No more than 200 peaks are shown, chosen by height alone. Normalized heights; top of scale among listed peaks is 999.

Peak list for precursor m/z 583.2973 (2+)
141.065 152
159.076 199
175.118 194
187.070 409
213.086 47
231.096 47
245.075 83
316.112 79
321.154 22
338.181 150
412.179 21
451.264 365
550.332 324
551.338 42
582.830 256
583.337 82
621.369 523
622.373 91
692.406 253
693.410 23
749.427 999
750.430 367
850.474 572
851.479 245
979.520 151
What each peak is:
159.076,a2
175.118,y1
187.070,b2
213.086,ET-H2O internal
231.096,ET internal
245.075,DE internal
316.112,b3
321.154,y2-NH3
338.181,y2
451.264,y3
550.332,y4
551.338,y4 iso1
621.369,y5
622.373,y5 iso1
692.406,y6
693.410,y6 iso1
749.427,y7
750.430,y7 iso1
850.474,y8
851.479,y8 iso1
979.520,y9
Proposed peptide: ADETGAAVLYR
How sure: near certain, 99%
Not ruled out: none in contention
Molecular formula: C50H80N14O18
Calculated mass: 1164.5775 Da
Mass error: +2.2 ppm
Share of listed intensity explained: 91%
Backbone bonds with an ion: 9 of 10
Stretches of unproven order: A1-D2

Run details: Dental calculus demineralised and proteins extracted by SP3 modified for calculus, trypsin digestion; nanoLC on C18 HSS T3 column, Q Exactive or Q Exactive HF, data-dependent top-12 HCD. For digestion, trypsin was used.